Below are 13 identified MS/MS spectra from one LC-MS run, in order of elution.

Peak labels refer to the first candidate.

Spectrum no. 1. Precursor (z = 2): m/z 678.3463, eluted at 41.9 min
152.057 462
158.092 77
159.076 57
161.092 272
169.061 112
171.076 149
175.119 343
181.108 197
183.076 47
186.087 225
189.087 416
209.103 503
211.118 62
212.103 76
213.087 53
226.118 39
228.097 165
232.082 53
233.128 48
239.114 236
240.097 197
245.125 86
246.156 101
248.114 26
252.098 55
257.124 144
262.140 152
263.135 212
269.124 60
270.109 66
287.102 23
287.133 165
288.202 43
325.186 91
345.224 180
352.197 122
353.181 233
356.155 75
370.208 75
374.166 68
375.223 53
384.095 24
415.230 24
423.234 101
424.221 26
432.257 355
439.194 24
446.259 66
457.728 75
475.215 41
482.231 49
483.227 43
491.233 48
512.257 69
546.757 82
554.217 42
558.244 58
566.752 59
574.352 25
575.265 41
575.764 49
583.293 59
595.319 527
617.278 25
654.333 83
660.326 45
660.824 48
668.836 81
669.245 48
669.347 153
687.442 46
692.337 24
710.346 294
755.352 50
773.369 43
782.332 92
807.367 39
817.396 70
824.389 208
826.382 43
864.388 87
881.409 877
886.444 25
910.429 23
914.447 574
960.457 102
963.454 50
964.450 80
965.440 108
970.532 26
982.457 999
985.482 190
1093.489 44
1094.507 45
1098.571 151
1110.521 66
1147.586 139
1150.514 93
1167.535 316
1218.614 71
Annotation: 181.108 = a2; 209.103 = b2; 262.140 = y2; 375.223 = y3; 439.194 = b4; 446.259 = y4; 482.231 = b9-H2O++; 491.233 = b9++; 554.217 = b5; 574.352 = y5; 669.245 = b6; 669.347 = precursor-H2O++; 687.442 = y6; 782.332 = b7; 910.429 = b8; 963.454 = b9-H2O; 964.450 = b9-NH3; 1147.586 = y10; 1218.614 = y11
Putative IDs: {"HATEDDLKAIDK": "90%", "QQLAPYAAHEAR at M+1": "5%"}
The fragments do not clearly separate these candidates.
Looks chimeric with: STGQTGNDYSGIR [z=2] - 175.119 = y1; 189.087 = b2; 288.202 = y2; 345.224 = y3; 374.166 = b4; 432.257 = y4; 475.215 = b5; 595.319 = y5; 710.346 = y6; 824.389 = y7; 881.409 = y8; 982.457 = y9; 1110.521 = y10; 1167.535 = y11

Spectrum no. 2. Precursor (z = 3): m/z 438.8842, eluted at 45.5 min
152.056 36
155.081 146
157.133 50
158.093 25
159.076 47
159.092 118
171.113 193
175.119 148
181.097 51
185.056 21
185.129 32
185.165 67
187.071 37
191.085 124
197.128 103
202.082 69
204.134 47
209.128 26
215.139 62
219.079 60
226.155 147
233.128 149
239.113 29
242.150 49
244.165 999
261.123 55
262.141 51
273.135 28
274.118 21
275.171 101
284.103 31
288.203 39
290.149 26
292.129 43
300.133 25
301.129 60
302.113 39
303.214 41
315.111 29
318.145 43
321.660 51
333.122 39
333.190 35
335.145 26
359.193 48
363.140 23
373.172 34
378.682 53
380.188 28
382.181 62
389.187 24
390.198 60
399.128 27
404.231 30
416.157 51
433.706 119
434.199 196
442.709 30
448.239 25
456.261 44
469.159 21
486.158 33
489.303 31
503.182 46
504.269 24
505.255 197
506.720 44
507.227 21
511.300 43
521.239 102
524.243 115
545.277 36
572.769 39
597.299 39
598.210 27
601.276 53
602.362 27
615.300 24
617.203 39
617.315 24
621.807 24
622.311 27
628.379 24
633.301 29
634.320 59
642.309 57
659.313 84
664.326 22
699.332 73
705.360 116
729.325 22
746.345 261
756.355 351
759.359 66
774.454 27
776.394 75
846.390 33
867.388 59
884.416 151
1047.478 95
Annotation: 158.093 = y1-NH3; 171.113 = b2; 175.119 = y1; 288.203 = y2; 318.145 = int. GPY; 321.660 = y5++; 378.682 = y7++; 382.181 = y10+++; 434.199 = y8-NH3++; 442.709 = y8++; 505.255 = y4; 524.243 = y9++; 572.769 = y10++; 601.276 = y11++; 642.309 = y5; 699.332 = y6; 756.355 = y7; 867.388 = y8-NH3; 884.416 = y8; 1047.478 = y9
Putative IDs: {"IGPYQGGHGC[Carbamidomethyl]LR": "99%"}
Looks chimeric with: VAAIMDAGK [z=2] - 204.134 = y2; 242.150 = b3; 275.171 = y3; 390.198 = y4; 521.239 = y5; 634.320 = y6; 705.360 = y7; 776.394 = y8

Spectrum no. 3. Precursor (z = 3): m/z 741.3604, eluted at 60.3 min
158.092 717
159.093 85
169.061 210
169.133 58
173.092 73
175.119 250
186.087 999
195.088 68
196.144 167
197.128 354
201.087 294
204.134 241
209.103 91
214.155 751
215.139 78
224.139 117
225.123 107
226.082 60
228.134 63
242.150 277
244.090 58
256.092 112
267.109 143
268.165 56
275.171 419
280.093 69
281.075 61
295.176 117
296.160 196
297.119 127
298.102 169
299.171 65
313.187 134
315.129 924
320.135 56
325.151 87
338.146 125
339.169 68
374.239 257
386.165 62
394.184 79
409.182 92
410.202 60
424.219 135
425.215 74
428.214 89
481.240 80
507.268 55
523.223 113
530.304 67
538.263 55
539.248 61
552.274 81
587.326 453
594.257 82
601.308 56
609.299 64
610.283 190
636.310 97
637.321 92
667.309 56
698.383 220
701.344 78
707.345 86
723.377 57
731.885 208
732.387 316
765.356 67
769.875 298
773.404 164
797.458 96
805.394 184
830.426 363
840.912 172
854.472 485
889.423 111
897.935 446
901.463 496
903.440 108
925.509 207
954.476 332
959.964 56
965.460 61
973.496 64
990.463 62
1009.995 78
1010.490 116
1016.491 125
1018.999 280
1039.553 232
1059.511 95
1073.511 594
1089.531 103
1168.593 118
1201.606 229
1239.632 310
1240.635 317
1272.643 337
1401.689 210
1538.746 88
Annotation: 158.092 = a2; 159.093 = immonium W; 169.061 = b2-NH3; 173.092 = int. AE-CO; 175.119 = y1; 186.087 = b2; 201.087 = int. AE; 209.103 = int. AH; 214.155 = int. QI-CO; 228.134 = int. IN; 242.150 = int. QI; 244.090 = int. GDA; 267.109 = int. HE; 297.119 = b3-H2O; 298.102 = b3-NH3; 299.171 = int. INA; 315.129 = b3; 320.135 = int. AHE-H2O; 338.146 = int. AHE; 394.184 = int. NAAH; 409.182 = int. AAHE; 410.202 = b4-H2O; 428.214 = b4; 530.304 = y4; 587.326 = y5; 601.308 = y11++; 667.309 = b7-NH3; 701.344 = y13++; 769.875 = y14++; 773.404 = y6; 805.394 = y15++; 830.426 = y7; 840.912 = y16++; 889.423 = y17-NH3++; 897.935 = y17++; 901.463 = y8; 954.476 = y18++; 1009.995 = y19-H2O++; 1010.490 = y19-NH3++; 1016.491 = y9; 1018.999 = y19++; 1073.511 = y10; 1201.606 = y11; 1272.643 = y12; 1401.689 = y13; 1538.746 = y14
Putative IDs: {"NAEINAAHEAKGDAGWGNQIR": "99%"}

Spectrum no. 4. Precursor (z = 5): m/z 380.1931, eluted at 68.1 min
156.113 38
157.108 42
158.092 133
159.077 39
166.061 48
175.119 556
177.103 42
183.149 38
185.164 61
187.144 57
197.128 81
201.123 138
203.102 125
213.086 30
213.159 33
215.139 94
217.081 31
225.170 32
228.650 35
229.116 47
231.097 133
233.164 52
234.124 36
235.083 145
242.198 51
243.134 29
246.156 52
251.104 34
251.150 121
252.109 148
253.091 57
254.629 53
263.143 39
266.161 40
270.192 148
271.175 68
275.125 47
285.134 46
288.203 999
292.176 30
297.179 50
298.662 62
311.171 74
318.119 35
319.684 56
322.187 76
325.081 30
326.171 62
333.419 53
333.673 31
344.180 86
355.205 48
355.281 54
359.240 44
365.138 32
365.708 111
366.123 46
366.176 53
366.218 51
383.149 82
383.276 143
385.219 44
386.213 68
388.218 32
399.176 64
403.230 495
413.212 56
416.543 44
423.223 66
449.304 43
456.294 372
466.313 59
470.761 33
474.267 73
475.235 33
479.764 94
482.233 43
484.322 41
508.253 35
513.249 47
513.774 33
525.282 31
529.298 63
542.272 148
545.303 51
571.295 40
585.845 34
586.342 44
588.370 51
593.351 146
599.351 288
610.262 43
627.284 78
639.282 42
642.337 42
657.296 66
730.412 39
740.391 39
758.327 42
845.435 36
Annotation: 157.108 = y1-H2O; 158.092 = y1-NH3; 175.119 = y1; 270.192 = y2-H2O; 271.175 = y2-NH3; 288.203 = y2; 365.138 = b3-H2O; 366.123 = b3-NH3; 366.176 = int. DIH; 383.149 = b3; 385.219 = y3-H2O; 399.176 = int. NHF; 403.230 = y3; 413.212 = b10+++; 474.267 = y4; 475.235 = b12+++; 482.233 = int. HKTD; 513.249 = int. HFLD; 513.774 = y9++; 545.303 = y5; 758.327 = b6
Putative IDs: {"MNHFLDIHKTDAADLR": "99%"}

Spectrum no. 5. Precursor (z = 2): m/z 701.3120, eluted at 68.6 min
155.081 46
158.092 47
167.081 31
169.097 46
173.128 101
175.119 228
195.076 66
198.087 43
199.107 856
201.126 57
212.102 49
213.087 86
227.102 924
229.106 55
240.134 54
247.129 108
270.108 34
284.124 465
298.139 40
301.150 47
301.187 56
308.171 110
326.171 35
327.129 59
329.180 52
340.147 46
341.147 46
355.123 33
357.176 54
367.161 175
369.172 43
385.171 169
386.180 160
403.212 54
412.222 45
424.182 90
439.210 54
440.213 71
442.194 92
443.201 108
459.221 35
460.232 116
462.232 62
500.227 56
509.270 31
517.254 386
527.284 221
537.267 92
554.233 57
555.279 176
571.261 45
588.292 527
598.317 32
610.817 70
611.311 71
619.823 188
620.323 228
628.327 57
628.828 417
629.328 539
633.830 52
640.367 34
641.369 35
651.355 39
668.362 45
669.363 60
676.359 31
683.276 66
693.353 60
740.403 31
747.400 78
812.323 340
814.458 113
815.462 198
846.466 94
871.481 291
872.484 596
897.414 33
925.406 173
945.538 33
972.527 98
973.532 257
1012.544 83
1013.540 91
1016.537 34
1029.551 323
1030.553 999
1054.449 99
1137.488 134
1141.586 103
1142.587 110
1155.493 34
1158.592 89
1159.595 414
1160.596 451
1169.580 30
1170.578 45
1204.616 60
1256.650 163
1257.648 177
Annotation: 247.129 = y2; 308.171 = b3; 439.210 = b4; 554.233 = b5; 683.276 = b6; 812.323 = b7; 897.414 = a8; 925.406 = b8; 1054.449 = b9; 1137.488 = b10-H2O; 1155.493 = b10
Putative IDs: {"VAHMDEEIETVE": "90%"}

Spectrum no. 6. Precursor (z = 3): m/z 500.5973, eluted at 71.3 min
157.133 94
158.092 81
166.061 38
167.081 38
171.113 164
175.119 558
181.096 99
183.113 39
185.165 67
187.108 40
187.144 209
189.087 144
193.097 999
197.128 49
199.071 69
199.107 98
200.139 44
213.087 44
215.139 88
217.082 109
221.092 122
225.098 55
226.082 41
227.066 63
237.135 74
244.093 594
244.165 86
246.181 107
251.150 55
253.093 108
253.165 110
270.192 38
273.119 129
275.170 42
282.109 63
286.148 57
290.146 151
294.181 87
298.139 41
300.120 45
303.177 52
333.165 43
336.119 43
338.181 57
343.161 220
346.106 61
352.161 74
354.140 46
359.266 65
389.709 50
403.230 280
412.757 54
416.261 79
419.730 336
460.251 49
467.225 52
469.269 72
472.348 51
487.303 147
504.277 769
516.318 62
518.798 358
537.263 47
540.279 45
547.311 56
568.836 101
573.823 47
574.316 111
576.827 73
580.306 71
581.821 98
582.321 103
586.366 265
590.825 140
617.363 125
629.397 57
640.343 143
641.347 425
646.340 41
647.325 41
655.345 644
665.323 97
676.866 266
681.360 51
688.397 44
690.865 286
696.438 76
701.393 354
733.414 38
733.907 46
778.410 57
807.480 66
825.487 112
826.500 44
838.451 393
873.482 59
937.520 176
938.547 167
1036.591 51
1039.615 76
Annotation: 189.087 = a2; 199.071 = b2-H2O; 217.082 = b2; 246.181 = y2; 300.120 = b3-CH4SO; 336.119 = a3; 346.106 = b3-H2O; 359.266 = y3; 472.348 = y4; 568.836 = y10++; 696.438 = y6; 807.480 = y7-H2O; 825.487 = y7; 1039.615 = y9
Putative IDs: {"DTM[Oxidation]PTLESHILVK": "90%"}
Looks chimeric with: GYDQVVHDVAIQR [z=3] - 175.119 = y1; 221.092 = b2; 303.177 = y2; 416.261 = y3; 586.366 = y5; 701.393 = y6; 838.451 = y7; 937.520 = y8; 1036.591 = y9

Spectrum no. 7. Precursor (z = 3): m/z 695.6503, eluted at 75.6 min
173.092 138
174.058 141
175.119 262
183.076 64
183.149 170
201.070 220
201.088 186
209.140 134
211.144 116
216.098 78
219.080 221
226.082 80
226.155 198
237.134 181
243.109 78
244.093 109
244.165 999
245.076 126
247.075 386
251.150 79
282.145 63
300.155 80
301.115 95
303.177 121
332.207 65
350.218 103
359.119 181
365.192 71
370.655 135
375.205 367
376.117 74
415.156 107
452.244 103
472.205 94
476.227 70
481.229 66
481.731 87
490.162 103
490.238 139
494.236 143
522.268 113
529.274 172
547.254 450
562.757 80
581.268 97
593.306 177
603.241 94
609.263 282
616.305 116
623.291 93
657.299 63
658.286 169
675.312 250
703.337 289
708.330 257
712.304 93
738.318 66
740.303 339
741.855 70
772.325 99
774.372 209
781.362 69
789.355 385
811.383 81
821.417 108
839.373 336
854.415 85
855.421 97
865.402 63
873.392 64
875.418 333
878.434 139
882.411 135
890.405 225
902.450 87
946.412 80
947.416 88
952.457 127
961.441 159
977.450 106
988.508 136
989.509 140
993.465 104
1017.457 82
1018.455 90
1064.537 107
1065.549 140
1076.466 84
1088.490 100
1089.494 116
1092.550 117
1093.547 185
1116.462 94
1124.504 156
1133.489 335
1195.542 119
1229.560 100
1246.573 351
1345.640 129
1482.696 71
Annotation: 173.092 = int. AT; 209.140 = int. HV-CO; 216.098 = int. TN; 219.080 = a2; 226.082 = int. EN-H2O; 226.155 = y2-H2O; 237.134 = int. HV; 243.109 = int. NQ; 244.093 = int. EN; 244.165 = y2; 245.076 = int. DE; 247.075 = b2; 251.150 = int. IH; 301.115 = int. QGD; 350.218 = int. IHV; 359.119 = int. DEN; 365.192 = int. NIH; 370.655 = b6++; 375.205 = y3; 376.117 = b3; 415.156 = int. NQGD; 472.205 = int. DENI; 481.229 = y9++; 490.162 = b4; 494.236 = int. ENIH; 547.254 = y5; 562.757 = b10++; 603.241 = b5; 657.299 = y6-H2O; 658.286 = y6-NH3; 675.312 = y6; 712.304 = a6; 740.303 = b6; 741.855 = y14++; 772.325 = y7-NH3; 789.355 = y7; 839.373 = b7; 855.421 = y16++; 890.405 = y8; 952.457 = b8; 961.441 = y9; 977.450 = y18++; 1076.466 = y10; 1116.462 = y11-NH3; 1124.504 = b10; 1133.489 = y11; 1195.542 = b11; 1246.573 = y12; 1345.640 = y13; 1482.696 = y14
Putative IDs: {"MDENIHVLGDATNQGDMPK": "99%"}

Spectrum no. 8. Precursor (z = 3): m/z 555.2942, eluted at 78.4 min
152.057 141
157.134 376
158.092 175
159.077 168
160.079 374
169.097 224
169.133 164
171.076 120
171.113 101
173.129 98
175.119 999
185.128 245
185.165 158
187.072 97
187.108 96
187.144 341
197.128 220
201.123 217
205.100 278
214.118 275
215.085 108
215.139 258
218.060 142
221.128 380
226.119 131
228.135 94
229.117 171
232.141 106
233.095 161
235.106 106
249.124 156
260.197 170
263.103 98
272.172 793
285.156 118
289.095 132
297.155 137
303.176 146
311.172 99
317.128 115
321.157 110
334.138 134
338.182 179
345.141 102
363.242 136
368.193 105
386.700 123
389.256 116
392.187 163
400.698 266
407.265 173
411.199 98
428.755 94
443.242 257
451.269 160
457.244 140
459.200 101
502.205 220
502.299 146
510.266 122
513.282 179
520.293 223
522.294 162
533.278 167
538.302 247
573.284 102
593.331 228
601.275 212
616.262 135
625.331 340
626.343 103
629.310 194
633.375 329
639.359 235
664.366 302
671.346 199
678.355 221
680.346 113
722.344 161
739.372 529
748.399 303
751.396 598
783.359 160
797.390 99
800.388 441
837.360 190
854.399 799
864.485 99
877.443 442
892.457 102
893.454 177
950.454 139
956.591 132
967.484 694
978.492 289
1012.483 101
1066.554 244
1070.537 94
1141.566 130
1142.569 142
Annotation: 260.197 = y2; 389.256 = y3-H2O; 392.187 = b7-NH3++; 400.698 = b7++; 407.265 = y3; 457.244 = b8++; 522.294 = y4; 593.331 = y5; 629.310 = b12++; 664.366 = y6; 671.346 = b6; 751.396 = y7; 783.359 = b7-NH3; 800.388 = b7; 864.485 = y8; 1142.569 = b11
Putative IDs: {"KARGEEELSAADFLK": "99%"}

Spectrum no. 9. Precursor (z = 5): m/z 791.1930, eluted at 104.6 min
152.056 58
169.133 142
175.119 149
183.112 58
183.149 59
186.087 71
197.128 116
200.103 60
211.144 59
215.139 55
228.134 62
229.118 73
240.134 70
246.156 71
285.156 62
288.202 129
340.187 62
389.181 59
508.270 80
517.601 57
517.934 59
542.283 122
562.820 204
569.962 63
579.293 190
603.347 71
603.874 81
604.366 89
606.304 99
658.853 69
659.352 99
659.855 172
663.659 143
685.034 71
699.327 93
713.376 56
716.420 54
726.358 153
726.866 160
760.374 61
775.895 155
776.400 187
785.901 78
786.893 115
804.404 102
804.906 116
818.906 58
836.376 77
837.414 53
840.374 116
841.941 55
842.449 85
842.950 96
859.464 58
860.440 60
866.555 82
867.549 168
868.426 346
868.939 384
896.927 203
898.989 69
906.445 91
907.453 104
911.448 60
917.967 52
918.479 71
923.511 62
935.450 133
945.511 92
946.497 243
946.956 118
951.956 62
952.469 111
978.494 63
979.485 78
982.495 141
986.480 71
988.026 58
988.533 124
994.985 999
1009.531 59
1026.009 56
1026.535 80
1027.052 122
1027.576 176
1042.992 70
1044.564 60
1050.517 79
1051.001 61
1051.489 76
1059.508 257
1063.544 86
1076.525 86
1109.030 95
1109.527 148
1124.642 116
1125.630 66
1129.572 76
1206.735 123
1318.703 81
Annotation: 175.119 = y1; 228.134 = int. GAV; 285.156 = int. VGQ; 389.181 = int. PYGA; 517.601 = b14+++; 517.934 = b14+++ 13C; 579.293 = b16+++; 606.304 = y5; 663.659 = y17+++; 699.327 = b6; 726.358 = b13++; 726.866 = b13++ 13C; 760.374 = y13++; 775.895 = b14++; 776.400 = b14++ 13C; 804.404 = b15++; 804.906 = b15++ 13C; 836.376 = b7; 840.374 = y14++; 868.426 = b16++; 896.927 = y15++; 906.445 = y8; 907.453 = a8; 917.967 = b17++; 935.450 = b8; 982.495 = b18++; 986.480 = y17-NH3++; 994.985 = y17++; 1050.517 = y18-H2O++; 1051.001 = y18-NH3++; 1059.508 = y18++; 1063.544 = b9; 1109.030 = y19++; 1109.527 = y19++ 13C
Putative IDs: {"RPNEAMHVKPYGAVGQVEPVLC[Carbamidomethyl]NLRDDNSVAQTMR": "90%"}

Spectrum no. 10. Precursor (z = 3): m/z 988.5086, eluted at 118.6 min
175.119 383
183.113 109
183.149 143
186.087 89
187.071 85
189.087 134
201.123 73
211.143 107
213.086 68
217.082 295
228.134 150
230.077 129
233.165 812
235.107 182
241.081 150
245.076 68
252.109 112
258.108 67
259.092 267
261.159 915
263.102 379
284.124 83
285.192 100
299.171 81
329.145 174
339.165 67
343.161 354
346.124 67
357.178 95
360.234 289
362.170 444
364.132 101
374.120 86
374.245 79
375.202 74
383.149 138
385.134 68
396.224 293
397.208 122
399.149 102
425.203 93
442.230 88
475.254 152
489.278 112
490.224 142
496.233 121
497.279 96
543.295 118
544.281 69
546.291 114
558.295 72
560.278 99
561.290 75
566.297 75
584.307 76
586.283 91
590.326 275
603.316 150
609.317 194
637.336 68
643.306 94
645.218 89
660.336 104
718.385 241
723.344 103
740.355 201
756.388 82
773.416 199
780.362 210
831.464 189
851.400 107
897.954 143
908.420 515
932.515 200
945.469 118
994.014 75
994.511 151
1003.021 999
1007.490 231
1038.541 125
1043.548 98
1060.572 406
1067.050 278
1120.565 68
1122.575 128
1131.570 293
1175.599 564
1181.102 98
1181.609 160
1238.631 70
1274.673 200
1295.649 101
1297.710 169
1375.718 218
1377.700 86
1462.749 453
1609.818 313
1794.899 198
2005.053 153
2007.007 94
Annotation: 175.119 = y1; 183.113 = int. TV-H2O; 183.149 = int. PL-CO; 186.087 = int. GQ; 187.071 = int. EG; 189.087 = int. ST; 201.123 = int. TV; 211.143 = int. PL; 228.134 = int. LN; 230.077 = int. ND; 233.165 = a2; 235.107 = int. FS; 258.108 = int. EGA; 261.159 = b2; 299.171 = int. LGQ; 329.145 = int. NDV; 343.161 = int. LND; 357.178 = int. VEGA; 360.234 = y3; 374.245 = b3; 375.202 = int. FLN; 396.224 = int. PLGQ; 442.230 = int. LNDV; 489.278 = y4; 543.295 = int. PLGQF; 586.283 = b5-NH3; 590.326 = y5; 603.316 = b5; 718.385 = y6; 831.464 = y7; 897.954 = y16++; 932.515 = y8; 994.014 = y18-H2O++; 994.511 = y18-NH3++; 1003.021 = y18++; 1038.541 = y19++; 1043.548 = y9-NH3; 1060.572 = y9; 1067.050 = y20++; 1122.575 = y21-H2O++; 1131.570 = y21++; 1175.599 = y10; 1181.102 = y22++; 1181.609 = y22++ 13C; 1238.631 = y23++; 1274.673 = y11; 1295.649 = y24++; 1375.718 = y12; 1462.749 = y13; 1609.818 = y14; 1794.899 = y16; 2005.053 = y18
Putative IDs: {"LFLNDVEGAPLGQFSTVDQTLQTEGKR": "99%"}
Looks chimeric with: NHMIIMPDADMDQAADALVGAGYGAAGER [z=3] - 252.109 = b2; 383.149 = b3; 496.233 = b4; 560.278 = y6; 609.317 = b5; 723.344 = y7; 740.355 = b6; 780.362 = y8; 851.400 = y9; 908.420 = y10; 1007.490 = y11

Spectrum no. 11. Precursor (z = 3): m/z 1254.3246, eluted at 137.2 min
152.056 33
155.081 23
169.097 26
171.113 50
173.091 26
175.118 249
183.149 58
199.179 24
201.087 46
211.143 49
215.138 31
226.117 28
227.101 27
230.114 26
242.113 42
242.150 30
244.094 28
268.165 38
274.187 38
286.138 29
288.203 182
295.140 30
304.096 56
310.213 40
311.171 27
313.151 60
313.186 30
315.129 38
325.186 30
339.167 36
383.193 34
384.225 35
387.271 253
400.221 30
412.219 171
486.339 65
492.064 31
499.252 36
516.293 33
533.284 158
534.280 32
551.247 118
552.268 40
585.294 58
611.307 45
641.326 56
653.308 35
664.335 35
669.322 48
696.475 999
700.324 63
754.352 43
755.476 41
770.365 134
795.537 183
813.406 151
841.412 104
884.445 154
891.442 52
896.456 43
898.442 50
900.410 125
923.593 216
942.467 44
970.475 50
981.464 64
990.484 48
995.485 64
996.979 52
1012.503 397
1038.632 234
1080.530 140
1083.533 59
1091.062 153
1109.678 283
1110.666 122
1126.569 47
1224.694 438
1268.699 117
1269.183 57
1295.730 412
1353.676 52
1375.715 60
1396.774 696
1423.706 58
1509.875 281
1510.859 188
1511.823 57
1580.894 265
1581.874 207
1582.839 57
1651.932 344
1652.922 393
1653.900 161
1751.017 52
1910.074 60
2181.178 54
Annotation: 155.081 = int. PG; 169.097 = b2-NH3; 171.113 = int. GI; 173.091 = int. TA; 175.118 = y1; 183.149 = int. PI-CO; 201.087 = int. AE; 211.143 = int. PI; 215.138 = int. IT; 226.117 = int. GAP; 230.114 = int. SAA; 242.113 = int. PGS; 242.150 = int. IAG; 244.094 = int. DQ; 286.138 = int. DGI; 288.203 = y2; 310.213 = int. VPI; 313.151 = int. APGS; 313.186 = int. IAGA; 315.129 = int. ADQ; 325.186 = int. QVP; 387.271 = y3; 412.219 = int. PGSAV; 486.339 = y4; 499.252 = int. PGSAVS; 585.294 = b6; 696.475 = y6; 700.324 = b7; 795.537 = y7; 813.406 = b8; 884.445 = b9; 891.442 = b20++; 923.593 = y8; 995.485 = b11-NH3; 996.979 = b23-H2O++; 1012.503 = b11; 1038.632 = y9; 1109.678 = y10; 1126.569 = b26++; 1224.694 = y11; 1295.730 = y12; 1353.676 = b31-NH3++; 1396.774 = y13; 1423.706 = b16; 1509.875 = y14; 1580.894 = y15; 1651.932 = y16; 1652.922 = y16 13C; 1751.017 = y17
Putative IDs: {"GKNDGIDIAGAPGSAVSAAEAGTVAAITADADQVPIVVIR": "99%"}

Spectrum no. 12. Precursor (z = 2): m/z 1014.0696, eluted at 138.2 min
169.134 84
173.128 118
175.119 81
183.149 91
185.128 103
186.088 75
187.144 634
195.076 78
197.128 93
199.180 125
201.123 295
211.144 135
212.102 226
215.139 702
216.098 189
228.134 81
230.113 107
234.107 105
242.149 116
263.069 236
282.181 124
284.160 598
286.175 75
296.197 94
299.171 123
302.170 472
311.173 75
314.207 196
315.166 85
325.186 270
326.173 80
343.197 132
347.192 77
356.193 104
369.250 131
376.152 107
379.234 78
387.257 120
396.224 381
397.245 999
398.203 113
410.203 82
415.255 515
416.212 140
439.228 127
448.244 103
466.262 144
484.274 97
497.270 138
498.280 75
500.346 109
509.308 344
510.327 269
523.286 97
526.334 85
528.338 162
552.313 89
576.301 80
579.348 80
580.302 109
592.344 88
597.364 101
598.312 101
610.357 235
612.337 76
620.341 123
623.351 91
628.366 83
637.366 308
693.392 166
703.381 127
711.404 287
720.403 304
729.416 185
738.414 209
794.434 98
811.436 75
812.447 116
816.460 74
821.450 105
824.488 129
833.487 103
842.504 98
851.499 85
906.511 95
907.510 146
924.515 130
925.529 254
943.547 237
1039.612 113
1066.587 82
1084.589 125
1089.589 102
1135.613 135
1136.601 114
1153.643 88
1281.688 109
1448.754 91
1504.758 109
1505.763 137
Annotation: 173.128 = int. IS-CO; 183.149 = int. PL-CO; 185.128 = int. LA; 186.088 = int. AN; 187.144 = a2; 197.128 = b2-H2O; 201.123 = int. IS; 211.144 = int. PL; 212.102 = int. QT-H2O; 215.139 = b2; 216.098 = y3-H2O; 228.134 = int. NL; 230.113 = int. QT; 234.107 = y3; 242.149 = int. LQ; 282.181 = int. PLA; 284.160 = b3-H2O; 286.175 = int. TIA; 296.197 = int. ISL-H2O; 299.171 = int. LAN; 302.170 = b3; 314.207 = int. ISL; 315.166 = int. ISGG; 325.186 = int. LQT-H2O; 343.197 = int. LQT; 347.192 = y4; 356.193 = int. NLQ; 387.257 = a4; 396.224 = int. PLAN; 397.245 = b4-H2O; 415.255 = b4; 448.244 = y5; 500.346 = a5; 509.308 = int. PLANL; 510.327 = b5-H2O; 528.338 = b5; 576.301 = y6; 597.364 = b6-H2O; 637.366 = int. PLANLQ; 711.404 = b8-H2O; 729.416 = b8; 824.488 = b9-H2O; 842.504 = b9; 925.529 = b10-H2O; 943.547 = b10; 1066.587 = y11-H2O; 1084.589 = y11; 1281.688 = y13-NH3
Putative IDs: {"TISLISGGLTPLANLQTIAGS": "99%"}

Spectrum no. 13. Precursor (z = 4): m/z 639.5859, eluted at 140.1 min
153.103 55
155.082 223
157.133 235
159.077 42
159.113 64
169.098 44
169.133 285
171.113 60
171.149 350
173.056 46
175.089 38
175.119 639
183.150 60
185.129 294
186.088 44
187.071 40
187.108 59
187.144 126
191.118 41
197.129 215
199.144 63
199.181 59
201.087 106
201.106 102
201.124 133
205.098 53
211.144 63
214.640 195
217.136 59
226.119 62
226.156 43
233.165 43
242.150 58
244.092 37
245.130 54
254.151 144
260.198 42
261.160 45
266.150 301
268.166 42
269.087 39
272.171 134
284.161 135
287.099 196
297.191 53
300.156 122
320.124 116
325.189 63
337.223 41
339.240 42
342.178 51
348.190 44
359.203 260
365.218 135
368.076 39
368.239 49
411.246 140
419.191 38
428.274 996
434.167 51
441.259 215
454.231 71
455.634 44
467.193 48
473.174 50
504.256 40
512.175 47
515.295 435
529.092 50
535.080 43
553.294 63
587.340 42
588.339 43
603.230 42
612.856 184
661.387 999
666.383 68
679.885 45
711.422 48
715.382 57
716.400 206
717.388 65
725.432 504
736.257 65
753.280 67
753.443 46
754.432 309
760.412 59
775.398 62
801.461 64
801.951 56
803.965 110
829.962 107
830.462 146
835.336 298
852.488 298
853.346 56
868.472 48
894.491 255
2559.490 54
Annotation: 173.056 = b2; 175.119 = y1; 214.640 = y3++; 254.151 = int. VPG; 266.150 = int. PVS-H2O; 269.087 = b3-H2O; 284.161 = int. PVS; 287.099 = b3; 300.156 = int. VAE; 320.124 = int. GFD; 325.189 = int. PGVA; 411.246 = y3-NH3; 419.191 = int. GFDV; 428.274 = y3; 434.167 = b4; 441.259 = y12+++; 454.231 = int. PGVAE; 467.193 = int. FGFD; 473.174 = b5-H2O; 553.294 = int. PGVAEV; 612.856 = y11++; 661.387 = y12++; 736.257 = b7-NH3; 753.280 = b7; 754.432 = y14++; 803.965 = y15++; 835.336 = b8-NH3; 852.488 = y16++
Putative IDs: {"DGNFGFDVPVSVPGVAEVLLDPRR": "90%"}

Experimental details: Species listed for the study: Alteromonas macleodii and Ruegeria pomeroyi DSS-3. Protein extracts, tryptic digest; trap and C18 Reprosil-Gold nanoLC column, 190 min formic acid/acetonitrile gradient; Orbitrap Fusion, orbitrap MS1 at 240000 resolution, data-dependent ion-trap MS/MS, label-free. Protease used: trypsin. MS used: Orbitrap Fusion.